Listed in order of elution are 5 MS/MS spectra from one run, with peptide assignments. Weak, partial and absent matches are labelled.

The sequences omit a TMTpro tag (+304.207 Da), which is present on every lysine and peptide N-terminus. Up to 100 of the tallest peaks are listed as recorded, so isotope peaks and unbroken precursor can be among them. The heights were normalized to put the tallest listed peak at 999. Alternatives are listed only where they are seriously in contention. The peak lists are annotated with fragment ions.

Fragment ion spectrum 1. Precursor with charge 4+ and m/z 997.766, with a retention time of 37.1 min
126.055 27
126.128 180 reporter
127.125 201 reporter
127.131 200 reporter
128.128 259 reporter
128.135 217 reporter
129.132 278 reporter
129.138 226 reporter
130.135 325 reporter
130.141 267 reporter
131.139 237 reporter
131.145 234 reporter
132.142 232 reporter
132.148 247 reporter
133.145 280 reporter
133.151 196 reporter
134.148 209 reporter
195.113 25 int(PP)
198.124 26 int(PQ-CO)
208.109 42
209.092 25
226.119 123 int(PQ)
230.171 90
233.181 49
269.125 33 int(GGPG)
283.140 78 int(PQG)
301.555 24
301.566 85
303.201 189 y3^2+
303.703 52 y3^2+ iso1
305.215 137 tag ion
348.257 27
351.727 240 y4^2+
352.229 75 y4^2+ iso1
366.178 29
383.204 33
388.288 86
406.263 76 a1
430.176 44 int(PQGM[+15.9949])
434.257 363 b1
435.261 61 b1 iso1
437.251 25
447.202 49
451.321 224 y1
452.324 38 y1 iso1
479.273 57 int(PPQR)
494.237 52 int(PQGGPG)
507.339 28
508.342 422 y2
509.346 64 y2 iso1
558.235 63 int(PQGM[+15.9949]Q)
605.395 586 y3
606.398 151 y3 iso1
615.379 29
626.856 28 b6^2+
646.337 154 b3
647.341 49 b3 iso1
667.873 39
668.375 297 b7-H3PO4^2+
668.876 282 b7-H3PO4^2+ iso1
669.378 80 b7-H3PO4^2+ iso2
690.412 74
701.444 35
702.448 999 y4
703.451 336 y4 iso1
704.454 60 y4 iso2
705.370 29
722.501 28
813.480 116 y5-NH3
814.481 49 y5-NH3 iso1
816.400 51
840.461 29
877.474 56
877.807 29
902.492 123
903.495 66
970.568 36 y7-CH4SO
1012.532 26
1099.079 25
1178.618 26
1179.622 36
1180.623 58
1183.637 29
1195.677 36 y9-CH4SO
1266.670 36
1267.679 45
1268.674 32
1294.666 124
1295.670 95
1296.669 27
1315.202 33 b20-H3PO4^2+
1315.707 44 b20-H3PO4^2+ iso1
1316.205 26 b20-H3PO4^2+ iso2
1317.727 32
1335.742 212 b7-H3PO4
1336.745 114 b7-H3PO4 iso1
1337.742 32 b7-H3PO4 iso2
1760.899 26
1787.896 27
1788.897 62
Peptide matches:
* EPDSSKT[+79.9663]PPQRPPPQGGPGQPQGM[+15.9949]QPPGK selected as M+2: 0.60
* EPDSSKT[+79.9663]PPQRPPPQ[+0.9840]GGPGQPQGM[+15.9949]QPPGK selected as M+1: 0.10
* EPDSSKT[+79.9663]PPQRPPPQGGPGQPQ[+0.9840]GM[+15.9949]QPPGK selected as M+1: 0.10
* none of these: 0.20
Deamidation and a 13C precursor both add about 1 Da.

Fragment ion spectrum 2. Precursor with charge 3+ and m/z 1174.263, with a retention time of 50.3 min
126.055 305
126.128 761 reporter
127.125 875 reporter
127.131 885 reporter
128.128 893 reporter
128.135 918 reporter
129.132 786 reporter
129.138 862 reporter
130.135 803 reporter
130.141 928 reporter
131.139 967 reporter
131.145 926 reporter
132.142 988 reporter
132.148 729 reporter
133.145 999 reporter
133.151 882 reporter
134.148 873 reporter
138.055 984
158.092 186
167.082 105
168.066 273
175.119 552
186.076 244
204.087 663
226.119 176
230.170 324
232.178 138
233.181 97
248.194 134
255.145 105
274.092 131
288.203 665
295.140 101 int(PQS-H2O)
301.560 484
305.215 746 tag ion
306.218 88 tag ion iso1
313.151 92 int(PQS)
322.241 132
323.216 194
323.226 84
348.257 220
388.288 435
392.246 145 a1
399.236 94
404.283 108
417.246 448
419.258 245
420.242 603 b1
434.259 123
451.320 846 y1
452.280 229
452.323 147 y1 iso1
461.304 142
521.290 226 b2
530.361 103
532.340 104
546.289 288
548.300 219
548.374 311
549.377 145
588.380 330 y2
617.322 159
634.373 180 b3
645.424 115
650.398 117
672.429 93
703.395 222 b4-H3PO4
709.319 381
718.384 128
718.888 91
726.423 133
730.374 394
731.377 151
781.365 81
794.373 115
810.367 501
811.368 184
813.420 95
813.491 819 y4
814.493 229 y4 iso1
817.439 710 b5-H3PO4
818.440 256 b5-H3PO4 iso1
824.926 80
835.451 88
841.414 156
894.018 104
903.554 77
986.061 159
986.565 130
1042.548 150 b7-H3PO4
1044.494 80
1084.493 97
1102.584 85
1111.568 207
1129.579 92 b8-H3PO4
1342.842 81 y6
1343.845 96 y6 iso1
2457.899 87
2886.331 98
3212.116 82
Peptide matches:
* DTLS[+79.9663]NPQSPQPSPYNS[+79.9663]PKPQHK selected as M+1: 0.25
* DTLSNPQS[+79.9663]PQPSPYNS[+79.9663]PKPQHK selected as M+1: 0.20
* DTLS[+79.9663]NPQSPQPS[+79.9663]PYNSPKPQHK selected as M+1: 0.15
* DTLSNPQS[+79.9663]PQPS[+79.9663]PYNSPKPQHK selected as M+1: 0.15
* none of these: 0.25
The peaks do not settle the modification site.

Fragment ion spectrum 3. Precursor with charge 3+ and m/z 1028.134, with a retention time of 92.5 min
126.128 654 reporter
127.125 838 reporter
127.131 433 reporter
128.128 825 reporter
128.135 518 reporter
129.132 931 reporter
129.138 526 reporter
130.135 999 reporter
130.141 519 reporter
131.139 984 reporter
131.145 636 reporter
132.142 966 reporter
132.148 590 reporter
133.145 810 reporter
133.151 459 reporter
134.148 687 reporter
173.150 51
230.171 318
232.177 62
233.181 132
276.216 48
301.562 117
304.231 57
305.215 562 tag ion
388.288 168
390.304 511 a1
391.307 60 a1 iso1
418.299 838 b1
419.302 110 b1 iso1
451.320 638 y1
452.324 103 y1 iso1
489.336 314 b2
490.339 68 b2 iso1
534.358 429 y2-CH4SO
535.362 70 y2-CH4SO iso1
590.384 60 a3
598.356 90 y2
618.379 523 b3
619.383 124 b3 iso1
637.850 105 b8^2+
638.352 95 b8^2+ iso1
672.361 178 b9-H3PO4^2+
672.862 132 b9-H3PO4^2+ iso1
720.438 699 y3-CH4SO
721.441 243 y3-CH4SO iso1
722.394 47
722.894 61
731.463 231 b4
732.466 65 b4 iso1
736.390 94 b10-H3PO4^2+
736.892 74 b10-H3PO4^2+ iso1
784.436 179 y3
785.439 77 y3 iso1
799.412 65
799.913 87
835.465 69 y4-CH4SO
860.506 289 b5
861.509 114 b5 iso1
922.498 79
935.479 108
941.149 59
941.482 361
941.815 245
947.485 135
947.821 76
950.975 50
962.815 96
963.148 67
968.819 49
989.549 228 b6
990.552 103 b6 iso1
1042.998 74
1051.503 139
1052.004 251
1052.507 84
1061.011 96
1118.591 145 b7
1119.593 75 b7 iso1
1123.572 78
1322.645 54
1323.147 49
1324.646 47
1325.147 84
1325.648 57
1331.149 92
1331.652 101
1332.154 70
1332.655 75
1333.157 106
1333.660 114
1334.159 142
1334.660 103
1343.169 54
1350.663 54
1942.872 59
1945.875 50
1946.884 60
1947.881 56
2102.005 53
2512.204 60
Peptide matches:
* IAELEEERS[+79.9663]QGSTSNS[+79.9663]DWM[+15.9949]K selected as M+1: 0.55
* IAELEEERS[+79.9663]QGSTS[+79.9663]NSDWM[+15.9949]K selected as M+1: 0.30
* IAELEEERS[+79.9663]QGST[+79.9663]SNSDWM[+15.9949]K selected as M+1: 0.15
The peaks do not settle the modification site.

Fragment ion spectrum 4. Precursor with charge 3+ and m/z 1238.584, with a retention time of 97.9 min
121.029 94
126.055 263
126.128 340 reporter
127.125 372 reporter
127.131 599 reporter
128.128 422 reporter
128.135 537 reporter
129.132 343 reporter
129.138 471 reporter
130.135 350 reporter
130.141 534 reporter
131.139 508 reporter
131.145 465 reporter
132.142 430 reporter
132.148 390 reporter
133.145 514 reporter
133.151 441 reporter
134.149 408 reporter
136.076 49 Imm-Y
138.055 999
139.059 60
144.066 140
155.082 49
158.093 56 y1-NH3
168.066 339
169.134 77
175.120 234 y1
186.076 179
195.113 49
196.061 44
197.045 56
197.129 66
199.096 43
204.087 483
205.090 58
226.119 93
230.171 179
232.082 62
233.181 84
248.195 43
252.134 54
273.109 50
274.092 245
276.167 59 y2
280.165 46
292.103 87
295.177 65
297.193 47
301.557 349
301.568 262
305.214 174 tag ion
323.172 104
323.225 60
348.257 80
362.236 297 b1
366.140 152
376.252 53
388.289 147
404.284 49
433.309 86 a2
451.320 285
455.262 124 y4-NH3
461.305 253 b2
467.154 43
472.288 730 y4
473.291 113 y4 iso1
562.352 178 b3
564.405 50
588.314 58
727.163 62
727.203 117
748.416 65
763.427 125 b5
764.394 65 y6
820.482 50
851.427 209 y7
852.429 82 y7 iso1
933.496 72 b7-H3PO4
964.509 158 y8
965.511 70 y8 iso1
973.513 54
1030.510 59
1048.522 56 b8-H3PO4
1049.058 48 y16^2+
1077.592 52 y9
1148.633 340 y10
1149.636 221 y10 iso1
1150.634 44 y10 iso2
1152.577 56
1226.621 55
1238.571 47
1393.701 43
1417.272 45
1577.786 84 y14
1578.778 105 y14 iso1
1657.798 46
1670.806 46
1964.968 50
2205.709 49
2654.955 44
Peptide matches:
* GVTSNTS[+79.9663]DS[+79.9663]ESSSKGQEDAILSYEPVTR selected as M+1: 0.15
* GVTSNTS[+79.9663]DSESS[+79.9663]SKGQEDAILSYEPVTR selected as M+1: 0.15
* GVTSNT[+79.9663]SDS[+79.9663]ESSSKGQEDAILSYEPVTR selected as M+1: 0.15
* GVTSNTS[+79.9663]DSES[+79.9663]SSKGQEDAILSYEPVTR selected as M+1: 0.15
* none of these: 0.40
The peaks do not settle the modification site.

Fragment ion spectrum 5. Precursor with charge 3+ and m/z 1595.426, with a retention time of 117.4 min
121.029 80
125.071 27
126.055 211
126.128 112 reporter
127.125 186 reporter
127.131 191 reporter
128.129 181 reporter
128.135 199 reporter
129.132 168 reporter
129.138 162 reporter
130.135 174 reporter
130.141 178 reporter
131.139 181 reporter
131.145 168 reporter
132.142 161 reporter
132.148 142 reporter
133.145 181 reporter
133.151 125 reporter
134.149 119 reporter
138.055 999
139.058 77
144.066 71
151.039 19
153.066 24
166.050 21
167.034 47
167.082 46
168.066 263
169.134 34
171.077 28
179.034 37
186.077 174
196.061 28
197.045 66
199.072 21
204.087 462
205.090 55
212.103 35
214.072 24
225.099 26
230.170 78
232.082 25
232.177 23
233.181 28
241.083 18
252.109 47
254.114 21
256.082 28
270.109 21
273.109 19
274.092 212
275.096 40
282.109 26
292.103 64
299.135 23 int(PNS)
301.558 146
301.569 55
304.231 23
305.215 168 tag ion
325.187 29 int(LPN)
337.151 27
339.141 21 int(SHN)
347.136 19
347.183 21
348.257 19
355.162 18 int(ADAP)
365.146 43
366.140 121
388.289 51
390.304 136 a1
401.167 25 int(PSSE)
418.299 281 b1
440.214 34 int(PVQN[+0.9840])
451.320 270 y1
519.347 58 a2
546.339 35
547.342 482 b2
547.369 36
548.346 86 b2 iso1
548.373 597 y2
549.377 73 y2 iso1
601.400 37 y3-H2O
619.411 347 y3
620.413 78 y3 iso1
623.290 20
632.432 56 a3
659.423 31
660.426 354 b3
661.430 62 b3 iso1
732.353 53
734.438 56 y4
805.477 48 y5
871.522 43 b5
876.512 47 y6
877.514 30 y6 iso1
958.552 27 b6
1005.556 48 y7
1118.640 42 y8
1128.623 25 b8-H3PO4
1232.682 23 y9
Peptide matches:
* IELPNST[+79.9663]STEVEMTPSSEASEPVQN[+0.9840]GNLSHNIEAADAPK selected as M+1: 0.60
* IELPNST[+79.9663]STEVEMTPSSEASEPVQNGN[+0.9840]LSHNIEAADAPK selected as M+1: 0.15
* none of these: 0.25

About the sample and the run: In terms of species, the sample is from Mus musculus. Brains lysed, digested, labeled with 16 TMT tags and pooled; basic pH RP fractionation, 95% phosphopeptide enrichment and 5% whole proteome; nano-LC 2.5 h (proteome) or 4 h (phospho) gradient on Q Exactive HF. The sample: material: brain. The sample was digested using trypsin. Acquired on Q Exactive HF with HCD.